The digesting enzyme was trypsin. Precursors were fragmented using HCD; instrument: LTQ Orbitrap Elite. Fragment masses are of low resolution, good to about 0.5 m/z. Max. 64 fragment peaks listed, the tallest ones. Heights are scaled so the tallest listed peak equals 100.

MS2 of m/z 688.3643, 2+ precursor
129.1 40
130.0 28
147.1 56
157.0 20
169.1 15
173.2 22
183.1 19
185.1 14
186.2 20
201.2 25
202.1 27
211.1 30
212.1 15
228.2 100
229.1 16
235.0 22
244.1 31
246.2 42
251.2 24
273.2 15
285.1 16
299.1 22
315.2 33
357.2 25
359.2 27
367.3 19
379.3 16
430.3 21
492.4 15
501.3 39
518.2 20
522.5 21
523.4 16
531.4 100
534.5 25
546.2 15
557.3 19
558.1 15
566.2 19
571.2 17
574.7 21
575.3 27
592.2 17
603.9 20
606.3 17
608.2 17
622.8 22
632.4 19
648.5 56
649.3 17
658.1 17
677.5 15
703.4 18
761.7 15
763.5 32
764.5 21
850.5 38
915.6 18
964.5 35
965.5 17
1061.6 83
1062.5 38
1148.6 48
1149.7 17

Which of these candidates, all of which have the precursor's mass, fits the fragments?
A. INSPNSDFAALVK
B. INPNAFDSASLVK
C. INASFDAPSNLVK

Answer A: INSPNSDFAALVK. Matched b and y ions per candidate: 15 for A, 6 for B and 8 for C.

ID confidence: near certain, 99%
Fragment assignments:
147.1,y(1) +K
246.2,y(2) +V
359.2,y(3) +L
430.3,y(4) +A
501.3,y(5) +A
648.5,y(6) +F
763.5,y(7) +D
850.5,y(8) +S
964.5,y(9) +N
1061.6,y(10) +P
531.4,y(10)^2+
1148.6,y(11) +S
228.2,b(2) +IN
315.2,b(3) +S
129.1,y(1)-H2O
211.1,b(2)-NH3
649.3,y(6) M+1
965.5,y(9) M+1
1062.5,y(10) M+1
1149.7,y(11) M+1